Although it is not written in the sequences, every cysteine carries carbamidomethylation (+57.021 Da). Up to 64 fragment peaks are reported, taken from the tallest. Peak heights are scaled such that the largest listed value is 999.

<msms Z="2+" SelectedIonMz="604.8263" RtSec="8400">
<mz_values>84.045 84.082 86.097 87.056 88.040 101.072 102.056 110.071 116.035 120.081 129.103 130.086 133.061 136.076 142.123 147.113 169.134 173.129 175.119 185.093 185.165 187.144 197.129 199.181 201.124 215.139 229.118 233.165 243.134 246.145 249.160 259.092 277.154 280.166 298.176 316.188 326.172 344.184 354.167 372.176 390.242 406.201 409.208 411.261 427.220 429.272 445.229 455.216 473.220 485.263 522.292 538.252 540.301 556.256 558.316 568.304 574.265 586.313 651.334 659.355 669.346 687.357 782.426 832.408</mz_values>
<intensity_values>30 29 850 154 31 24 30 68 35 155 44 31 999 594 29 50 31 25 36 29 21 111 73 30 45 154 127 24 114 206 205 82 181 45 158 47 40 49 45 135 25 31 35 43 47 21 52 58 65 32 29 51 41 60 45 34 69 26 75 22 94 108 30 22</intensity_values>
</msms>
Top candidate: ITTLEEIYLN 0.99
Calculated monoisotopic mass: 1207.6336 Da; Cleavages seen: 8 of 9; Protein: Small ribosomal subunit protein uS5 (rps-2, P51403); Location: 72-81; Measured neutral mass: 1207.638 Da; Termini: one end was not made by the enzyme
What each peak is: 84.045: imm E-H2O; 86.097: imm L/I; 87.056: imm N; 102.056: imm E; 116.035: y1-NH3; 133.061: y1; 136.076: imm Y; 187.144: a2; 197.129: b2-H2O; 215.139: b2; 229.118: y2-NH3; 243.134: internal LE; 246.145: y2; 249.160: internal IY-CO; 259.092: internal EE; 277.154: internal IY; 298.176: b3-H2O; 316.188: b3; 326.172: internal TLE-H2O; 344.184: internal TLE; 354.167: internal LEE-H2O; 372.176: internal LEE; 390.242: internal IYL; 406.201: internal EIY; 409.208: y3; 411.261: b4-H2O; 429.272: b4; 445.229: internal TTLE; 485.263: internal LEEI; 522.292: y4; 540.301: b5-H2O; 558.316: b5; 651.334: y5; 669.346: b6-H2O; 687.357: b6; 782.426: b7-H2O

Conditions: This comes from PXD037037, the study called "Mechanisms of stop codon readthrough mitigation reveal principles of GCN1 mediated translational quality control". Organisms in this study: Caenorhabditis elegans and Homo sapiens. Digested with trypsin. Setup: Q Exactive HF, HCD.